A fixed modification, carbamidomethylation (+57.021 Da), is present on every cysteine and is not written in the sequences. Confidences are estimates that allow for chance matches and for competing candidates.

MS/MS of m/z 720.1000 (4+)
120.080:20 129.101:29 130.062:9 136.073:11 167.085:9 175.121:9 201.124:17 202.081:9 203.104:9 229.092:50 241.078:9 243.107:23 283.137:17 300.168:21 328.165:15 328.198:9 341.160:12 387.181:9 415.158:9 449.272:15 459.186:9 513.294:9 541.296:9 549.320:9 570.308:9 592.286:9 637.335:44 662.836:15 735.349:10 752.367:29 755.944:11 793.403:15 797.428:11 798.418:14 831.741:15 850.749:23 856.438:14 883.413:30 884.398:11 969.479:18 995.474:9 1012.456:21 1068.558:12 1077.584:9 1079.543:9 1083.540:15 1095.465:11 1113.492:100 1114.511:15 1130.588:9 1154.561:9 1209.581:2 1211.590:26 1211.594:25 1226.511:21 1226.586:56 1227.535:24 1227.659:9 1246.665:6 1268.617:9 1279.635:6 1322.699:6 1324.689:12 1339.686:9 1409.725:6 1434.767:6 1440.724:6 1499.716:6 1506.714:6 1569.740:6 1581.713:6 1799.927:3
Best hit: GGNVGDGGGAADRVINQILTEMDGMSSKK, probability 0.99
Modifications: none; Elemental formula: C116H197N37O44S2; Theoretical neutral mass: 2876.3757 Da; Precursor error: -1.7 ppm; Intensity explained: 45%; Cleavages seen: 14 of 28; Observed mass: 2876.371 Da; Order not fixed by the main ion series: G1-N3, G7-A10, A11-V14, I15-Q17, G24-M25, S26-K29
Peak identities: 229.092 b3; 300.168 a4; 328.165 b4; 449.272 y4; 592.286 b14²⁺; 637.335 y6; 735.349 y7-NH3; 752.367 y7; 793.403 y23³⁺; 831.741 y24³⁺; 850.749 y25³⁺; 883.413 y8; 1012.456 y9; 1068.558 y19²⁺; 1095.465 y10-H2O; 1113.492 y10; 1209.581 y11-NH3; 1226.586 y11; 1279.635 b15-NH3; 1339.686 y12

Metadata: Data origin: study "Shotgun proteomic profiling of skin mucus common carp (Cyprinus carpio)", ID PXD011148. The sample is from Cyprinus carpio. The sample: material: skin mucus; treatment: Ichthyophthirius multifiliis exposure by cohabitation; time: 9 days post-exposure; group: exposed 9 days. For digestion, trypsin was used. Instrument of acquisition: TripleTOF 5600.